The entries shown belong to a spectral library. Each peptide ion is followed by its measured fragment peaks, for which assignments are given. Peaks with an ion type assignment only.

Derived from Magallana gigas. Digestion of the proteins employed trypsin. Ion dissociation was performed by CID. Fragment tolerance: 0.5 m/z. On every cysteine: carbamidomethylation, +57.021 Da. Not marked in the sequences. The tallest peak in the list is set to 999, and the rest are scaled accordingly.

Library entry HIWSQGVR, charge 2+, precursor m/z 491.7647
223.2:246 = a2
251.2:305 = b2
419.3:52 = b3-H2O
437.2:40 = b3
438.4:16 = b3 isotope
459.2:34 = y4
482.5:284 = p-H2O++
546.3:126 = y5
547.3:33 = y5 isotope
732.4:999 = y6
733.4:321 = y6 isotope
845.5:103 = y7
846.5:44 = y7 isotope
Match confidence: very high, 99%